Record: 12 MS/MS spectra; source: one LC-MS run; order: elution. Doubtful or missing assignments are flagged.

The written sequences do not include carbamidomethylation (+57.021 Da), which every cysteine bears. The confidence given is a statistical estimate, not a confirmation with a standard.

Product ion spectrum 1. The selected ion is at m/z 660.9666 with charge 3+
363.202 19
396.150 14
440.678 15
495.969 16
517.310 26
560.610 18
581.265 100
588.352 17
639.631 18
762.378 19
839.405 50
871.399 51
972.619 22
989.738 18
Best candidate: [-17.0265]-QQPGNM[+15.9949]WYHDHAAGLTR 0.90
PTMs: cyclisation to pyroglutamate on the N-terminus and oxidation on M6; Elemental formula: C86H121N27O26S; Explained intensity: 58%
Assigned peaks: 363.20 = y7++, 517.31 = y5, 581.27 = y15+++, 588.35 = y6, 639.63 = prec-CH4SO+++, 871.40 = y15++

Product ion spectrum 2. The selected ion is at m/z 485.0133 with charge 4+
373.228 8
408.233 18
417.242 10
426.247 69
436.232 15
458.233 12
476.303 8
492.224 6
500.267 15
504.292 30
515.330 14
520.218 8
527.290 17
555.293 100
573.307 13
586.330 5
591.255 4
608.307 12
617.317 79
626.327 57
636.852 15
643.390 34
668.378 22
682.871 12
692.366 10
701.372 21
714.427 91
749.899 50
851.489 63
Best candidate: EAKPFIEDGVHAQNLIR 0.90
PTMs: none; Elemental formula: C86H137N25O26; Explained intensity: 73%; From protein: T-complex protein 1 subunit eta (CCT7, Q9SF16); Protein positions: 110-126
Assigned peaks: 426.25 = y7++, 436.23 = int(VHAQ), 504.29 = y9++, 515.33 = y4, 555.29 = b5-H2O, 573.31 = b5, 617.32 = y11-H2O++, 626.33 = y11++, 643.39 = y5, 668.38 = b6-H2O, 682.87 = y12++, 714.43 = y6, 851.49 = y7

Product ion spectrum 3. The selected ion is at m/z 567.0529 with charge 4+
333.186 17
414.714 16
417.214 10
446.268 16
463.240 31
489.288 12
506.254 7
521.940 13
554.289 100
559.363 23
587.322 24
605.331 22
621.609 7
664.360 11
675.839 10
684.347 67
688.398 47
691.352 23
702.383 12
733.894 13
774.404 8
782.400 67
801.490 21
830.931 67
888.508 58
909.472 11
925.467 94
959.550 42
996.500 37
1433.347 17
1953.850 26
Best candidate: VGYLTAPPVGNSLAPHSDWKR 0.90
PTMs: none; Elemental formula: C103H157N29O29; Explained intensity: 64%
Assigned peaks: 414.71 = y6++, 463.24 = y7++, 489.29 = y3, 521.94 = y14+++, 554.29 = y15+++, 587.32 = b6-H2O, 605.33 = b6, 675.84 = y12-NH3++, 684.35 = y12++, 691.35 = y5, 702.38 = b7, 782.40 = y14++, 830.93 = y15++, 925.47 = y7, 996.50 = y8

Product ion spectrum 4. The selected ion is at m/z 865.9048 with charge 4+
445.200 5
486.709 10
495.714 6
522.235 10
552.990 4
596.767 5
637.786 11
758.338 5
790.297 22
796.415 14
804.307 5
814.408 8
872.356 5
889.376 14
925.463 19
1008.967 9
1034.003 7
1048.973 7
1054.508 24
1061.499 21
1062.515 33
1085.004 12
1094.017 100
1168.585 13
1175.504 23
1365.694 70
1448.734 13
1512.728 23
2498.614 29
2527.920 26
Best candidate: M[+15.9949]VGENNEVTANVGGGSSSNKM[+15.9949]PTLEEYGTNLTK 0.90
PTMs: oxidation on M1 and oxidation on M21; Elemental formula: C141H230N40O57S2; Explained intensity: 61%; From protein: Chaperone protein ClpC1, chloroplastic (CLPC1, Q9FI56); Protein positions: 234-266
Assigned peaks: 790.30 = b7, 796.42 = y7, 872.36 = b8-NH3, 889.38 = b8, 925.46 = y8, 1054.51 = y9, 1085.00 = y21-H2O++, 1094.02 = y21++, 1175.50 = b11, 1365.69 = y12, 1448.73 = y13-CH4SO, 1512.73 = y13

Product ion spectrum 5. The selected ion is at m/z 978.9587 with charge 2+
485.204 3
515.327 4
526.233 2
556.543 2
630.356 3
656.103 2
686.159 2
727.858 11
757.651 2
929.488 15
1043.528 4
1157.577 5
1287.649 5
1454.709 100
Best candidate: ESASQPAENNPAMDLINR 0.90
PTMs: none; Elemental formula: C79H129N25O31S; Explained intensity: 90%
Assigned peaks: 485.20 = b5-H2O, 515.33 = y4, 630.36 = y5, 727.86 = y13++, 929.49 = y8, 1043.53 = y9, 1157.58 = y10, 1454.71 = y13

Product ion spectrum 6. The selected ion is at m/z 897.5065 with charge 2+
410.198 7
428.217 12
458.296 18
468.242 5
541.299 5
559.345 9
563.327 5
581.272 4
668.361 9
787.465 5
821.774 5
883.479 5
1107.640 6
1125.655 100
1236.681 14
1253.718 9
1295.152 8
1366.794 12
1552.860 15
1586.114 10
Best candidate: LQGEIQPQLEVTPITK 0.90
PTMs: none; Elemental formula: C80H136N20O26; Explained intensity: 88%
Assigned peaks: 410.20 = b4-H2O, 428.22 = b4, 458.30 = y4, 468.24 = int(EIQP), 541.30 = b5, 559.35 = y5, 563.33 = y10++, 668.36 = int(PQLEVT), 787.47 = y7, 1107.64 = y10-H2O, 1125.66 = y10, 1236.68 = y11-NH3, 1253.72 = y11, 1366.79 = y12, 1552.86 = y14

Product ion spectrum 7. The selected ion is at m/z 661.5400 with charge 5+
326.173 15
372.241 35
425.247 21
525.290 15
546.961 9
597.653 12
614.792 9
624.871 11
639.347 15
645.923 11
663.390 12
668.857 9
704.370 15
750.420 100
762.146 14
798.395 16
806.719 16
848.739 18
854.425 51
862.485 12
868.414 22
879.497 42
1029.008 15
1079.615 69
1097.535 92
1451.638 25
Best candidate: M[+15.9949]LAGLLKPDDTEGPDREIPEFNVSYKPQK 0.60; another sequence or form 0.40
Assigned peaks: 425.25 = y7++, 663.39 = y5, 668.86 = y11++, 750.42 = y6, 854.43 = y22+++, 1097.54 = b20++

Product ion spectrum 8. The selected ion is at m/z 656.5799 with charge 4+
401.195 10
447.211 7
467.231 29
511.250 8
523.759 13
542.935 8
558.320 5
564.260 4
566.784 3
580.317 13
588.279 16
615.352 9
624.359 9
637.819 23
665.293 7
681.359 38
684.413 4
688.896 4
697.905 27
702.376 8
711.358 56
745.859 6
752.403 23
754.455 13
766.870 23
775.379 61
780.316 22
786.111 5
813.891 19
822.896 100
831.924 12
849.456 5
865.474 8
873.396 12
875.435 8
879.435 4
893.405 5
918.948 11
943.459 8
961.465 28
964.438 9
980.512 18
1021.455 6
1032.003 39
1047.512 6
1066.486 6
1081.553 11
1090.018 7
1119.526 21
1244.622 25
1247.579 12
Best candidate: LFGKDPESSIQFVENRPFNDQR 0.90
PTMs: none; Elemental formula: C116H175N33O37; Explained intensity: 36%
Assigned peaks: 523.76 = y8++, 588.28 = y9++, 637.82 = y10++, 711.36 = y11++, 766.87 = y12-NH3++, 775.38 = y12++, 831.92 = y13++, 875.44 = y14++, 918.95 = y15++, 943.46 = b9-H2O, 961.47 = b9, 1032.00 = y17++

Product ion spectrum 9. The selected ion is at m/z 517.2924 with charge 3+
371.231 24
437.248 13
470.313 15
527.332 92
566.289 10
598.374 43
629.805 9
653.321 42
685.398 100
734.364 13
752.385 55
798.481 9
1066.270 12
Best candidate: SPPIEEVISAGVVPR 0.90
PTMs: none; Elemental formula: C69H116N18O22; Explained intensity: 90%; From protein: Importin subunit alpha-1 (IMPA1, Q96321); Protein positions: 105-119
Assigned peaks: 371.23 = int(VISA), 470.31 = y4, 527.33 = y5, 598.37 = y6, 653.32 = b6, 685.40 = y7, 734.36 = b7-H2O, 752.39 = b7, 798.48 = y8

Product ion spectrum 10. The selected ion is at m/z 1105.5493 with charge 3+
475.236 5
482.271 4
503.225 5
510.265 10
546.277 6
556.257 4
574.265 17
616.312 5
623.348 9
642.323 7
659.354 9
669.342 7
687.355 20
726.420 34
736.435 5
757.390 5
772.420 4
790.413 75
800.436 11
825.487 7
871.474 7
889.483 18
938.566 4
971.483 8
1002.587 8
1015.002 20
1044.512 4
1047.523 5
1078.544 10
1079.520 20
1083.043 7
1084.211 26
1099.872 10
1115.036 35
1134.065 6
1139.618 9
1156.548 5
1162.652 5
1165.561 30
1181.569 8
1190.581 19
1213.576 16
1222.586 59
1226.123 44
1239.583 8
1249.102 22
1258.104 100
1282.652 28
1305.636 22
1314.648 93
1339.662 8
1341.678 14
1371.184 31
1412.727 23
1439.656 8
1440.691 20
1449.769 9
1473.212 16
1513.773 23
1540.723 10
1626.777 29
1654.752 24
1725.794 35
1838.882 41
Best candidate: LAGGAGM[+15.9949]ILANTAESGEELTADSHLVPATM[+15.9949]VGAK 0.90
PTMs: oxidation on M7 and oxidation on M30; Elemental formula: C139H232N38O51S2; Explained intensity: 76%
Assigned peaks: 510.27 = b7-CH4SO, 556.26 = b7-H2O, 574.27 = b7, 623.35 = b8-CH4SO, 659.35 = a8, 669.34 = b8-H2O, 687.36 = b8, 726.42 = y8-CH4SO, 736.44 = b9-CH4SO, 757.39 = y15++, 790.41 = y8, 800.44 = b9, 825.49 = y9-CH4SO, 871.47 = b10, 889.48 = y9, 938.57 = y10-CH4SO, 971.48 = y19++, 1015.00 = y20++, 1047.52 = y21-CH4SO++, 1079.52 = y21++, 1083.04 = y22-CH4SO++, 1084.21 = prec-CH4SO+++, 1099.87 = prec-NH3+++, 1115.04 = y22++, 1139.62 = y11, 1156.55 = y23-H2O++, 1162.65 = y12-CH4SO, 1165.56 = y23++, 1190.58 = y24-CH4SO++, 1213.58 = b25++, 1222.59 = y24++, 1249.10 = y25-H2O++, 1258.10 = y25++, 1282.65 = y26-CH4SO++, 1305.64 = y26-H2O++, 1314.65 = y26++, 1341.68 = y13, 1371.18 = y27++, 1412.73 = y14, 1449.77 = y15-CH4SO, 1473.21 = y29++, 1513.77 = y15, 1540.72 = b32-NH3++

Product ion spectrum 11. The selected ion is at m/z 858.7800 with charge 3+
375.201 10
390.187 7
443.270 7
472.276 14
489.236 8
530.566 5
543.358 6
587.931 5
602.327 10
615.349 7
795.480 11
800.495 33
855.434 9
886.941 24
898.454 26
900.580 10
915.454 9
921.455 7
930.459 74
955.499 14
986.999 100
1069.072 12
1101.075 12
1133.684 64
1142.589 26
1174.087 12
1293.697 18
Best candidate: VQFNIISGTSM[+15.9949]SCPHVSGLAALLR 0.90
PTMs: oxidation on M11; Elemental formula: C111H184N32O34S2; Explained intensity: 71%
Assigned peaks: 375.20 = b3, 543.36 = y5, 602.33 = b5, 800.50 = y8, 886.94 = y17++, 898.45 = y18-CH4SO++, 921.46 = y18-H2O++, 930.46 = y18++, 987.00 = y19++, 1133.68 = y11, 1174.09 = y22++, 1293.70 = y12

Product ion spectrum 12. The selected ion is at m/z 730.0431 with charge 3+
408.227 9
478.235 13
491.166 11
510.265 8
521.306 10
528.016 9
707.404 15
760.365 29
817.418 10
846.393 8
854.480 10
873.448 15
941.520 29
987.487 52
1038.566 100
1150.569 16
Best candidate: KFSDPGQLNYPSFSVLFGGK 0.99
PTMs: none; Elemental formula: C103H150N24O29; Explained intensity: 87%
Assigned peaks: 408.23 = y4, 478.24 = b4, 521.31 = y5, 707.40 = y7, 760.37 = b7, 854.48 = y8, 873.45 = b8, 941.52 = y9, 987.49 = b9, 1038.57 = y10, 1150.57 = b10

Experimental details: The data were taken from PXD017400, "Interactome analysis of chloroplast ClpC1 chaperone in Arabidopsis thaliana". The material is from Arabidopsis thaliana. Conditions of this sample: material: rosette leaf, StrepTactin affinity eluate. Enzyme: trypsin. Data were collected on Q Exactive.